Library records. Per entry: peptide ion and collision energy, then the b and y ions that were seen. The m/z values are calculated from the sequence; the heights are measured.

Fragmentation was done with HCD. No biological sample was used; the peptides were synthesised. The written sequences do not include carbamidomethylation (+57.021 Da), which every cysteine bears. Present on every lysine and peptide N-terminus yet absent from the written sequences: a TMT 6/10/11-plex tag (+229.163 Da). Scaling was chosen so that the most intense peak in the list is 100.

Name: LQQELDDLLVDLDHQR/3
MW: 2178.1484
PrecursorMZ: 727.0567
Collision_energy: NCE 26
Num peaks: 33
175.119 6 y(1)
220.622 9 y(3)^2
303.178 13 y(2)
334.677 15 y(5)^2
343.254 4 b(1)
392.191 15 y(6)^2
440.236 22 y(3)
441.725 29 y(7)^2
471.313 12 b(2)
498.267 23 y(8)^2
554.809 13 y(9)^2
555.263 24 y(4)
599.371 14 b(3)
612.323 8 y(10)^2
668.347 27 y(5)
669.836 4 y(11)^2
728.414 37 b(4)
783.374 90 y(6)
841.498 11 b(5)
882.443 100 y(7)
938.996 8 b(14)^2
956.525 10 b(6)
995.527 39 y(8)
1003.026 6 b(15)^2
1071.552 84 b(7)
1108.611 4 y(9)
1184.636 46 b(8)
1223.638 5 y(10)
1297.720 15 b(9)
1338.665 5 y(11)
1396.788 3 b(10)
1511.815 4 b(11)
1739.927 1 b(13)

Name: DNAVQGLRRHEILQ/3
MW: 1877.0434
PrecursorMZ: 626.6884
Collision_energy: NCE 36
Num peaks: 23
147.076 100 y(1)
260.160 54 y(2)
345.197 27 b(1)
373.245 2 y(3)
459.240 21 b(2)
476.278 2 y(7)^2
502.287 17 y(4)
530.277 68 b(3)
532.820 2 y(8)^2
542.309 10 b(8)^2
561.331 6 y(9)^2
620.360 28 b(9)^2
625.360 4 y(10)^2
629.346 35 b(4)
639.346 14 y(5)
688.889 2 b(10)^2
710.413 7 y(12)^2
753.410 5 b(11)^2
757.404 5 b(5)
767.434 38 y(13)^2
795.447 6 y(6)
809.952 4 b(12)^2
814.426 4 b(6)

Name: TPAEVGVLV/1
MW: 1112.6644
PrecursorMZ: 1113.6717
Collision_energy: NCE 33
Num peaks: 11
231.170 3 y(2)
331.218 90 b(1)
428.271 1 b(2)
486.329 2 y(5)
499.308 22 b(3)
628.350 100 b(4)
727.419 49 b(5)
783.461 14 y(8)
784.440 65 b(6)
883.509 63 b(7)
996.593 28 b(8)